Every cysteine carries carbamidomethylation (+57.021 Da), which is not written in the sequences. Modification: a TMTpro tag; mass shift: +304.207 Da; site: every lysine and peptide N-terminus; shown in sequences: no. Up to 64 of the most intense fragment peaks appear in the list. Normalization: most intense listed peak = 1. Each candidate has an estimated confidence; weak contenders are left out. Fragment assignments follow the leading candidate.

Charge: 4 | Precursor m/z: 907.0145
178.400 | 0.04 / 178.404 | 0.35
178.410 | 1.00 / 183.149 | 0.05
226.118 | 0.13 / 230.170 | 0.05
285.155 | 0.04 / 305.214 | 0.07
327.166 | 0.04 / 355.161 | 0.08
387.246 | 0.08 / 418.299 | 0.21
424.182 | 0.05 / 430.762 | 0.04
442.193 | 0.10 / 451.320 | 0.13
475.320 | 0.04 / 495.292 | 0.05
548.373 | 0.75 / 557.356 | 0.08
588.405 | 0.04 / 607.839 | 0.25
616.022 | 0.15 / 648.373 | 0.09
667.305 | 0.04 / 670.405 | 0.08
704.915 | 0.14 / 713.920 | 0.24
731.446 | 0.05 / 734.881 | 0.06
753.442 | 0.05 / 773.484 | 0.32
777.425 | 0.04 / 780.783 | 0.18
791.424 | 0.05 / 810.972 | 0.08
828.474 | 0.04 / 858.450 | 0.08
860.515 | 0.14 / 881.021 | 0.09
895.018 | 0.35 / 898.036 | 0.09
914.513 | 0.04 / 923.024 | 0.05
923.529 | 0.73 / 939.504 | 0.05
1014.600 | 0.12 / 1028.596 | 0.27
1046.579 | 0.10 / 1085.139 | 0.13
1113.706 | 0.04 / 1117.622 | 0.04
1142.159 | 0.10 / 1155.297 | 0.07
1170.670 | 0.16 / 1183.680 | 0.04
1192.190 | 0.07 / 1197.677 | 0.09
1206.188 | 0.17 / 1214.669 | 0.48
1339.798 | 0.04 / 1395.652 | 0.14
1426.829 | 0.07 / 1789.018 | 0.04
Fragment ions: int. PQ = 226.12; int. LNG = 285.16; intact tag = 305.21; int. PAGE = 355.16; y4²⁺ = 387.25; y5²⁺ = 430.76; int. ESPQ = 442.19; y1 = 451.32; b2 = 475.32; int. PLLNG = 495.29; y2 = 548.37; b8²⁺ = 557.36; b3 = 588.41; y9²⁺ = 607.84; b10²⁺ = 670.41; b11-H2O²⁺ = 704.92; b11²⁺ = 713.92; b12-H2O²⁺ = 753.44; y4 = 773.48; b13²⁺ = 810.97; y5 = 860.52; b15²⁺ = 895.02; b16²⁺ = 923.53; b18²⁺ = 1028.60; y7 = 1046.58; b19²⁺ = 1085.14; b8 = 1113.71; y8 = 1117.62; b20²⁺ = 1142.16; b21²⁺ = 1170.67; b22-NH3²⁺ = 1197.68; b22²⁺ = 1206.19; y9 = 1214.67; b10 = 1339.80; b11 = 1426.83; b15 = 1789.02
ID: GLLAQGLRPESPPPAGPLLNGAPAGESPQPK - near certain
Elemental formula: C150[13C]14H268N40[15N]4O47
Source protein: Protein Niban 2 (NIBAN2, Q96TA1)
Position in protein: 655-685
Protein's organism: Homo sapiens
Precursor neutral mass: 3624.029 Da

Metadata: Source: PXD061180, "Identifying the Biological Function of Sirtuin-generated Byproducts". Material from Homo sapiens was analysed. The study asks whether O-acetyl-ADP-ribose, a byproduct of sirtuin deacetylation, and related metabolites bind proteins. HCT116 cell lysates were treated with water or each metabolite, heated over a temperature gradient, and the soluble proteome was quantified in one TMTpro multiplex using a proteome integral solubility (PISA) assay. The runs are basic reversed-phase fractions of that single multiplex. The protease used was trypsin. Fragmentation by HCD; spectra measured on Orbitrap Fusion Lumos.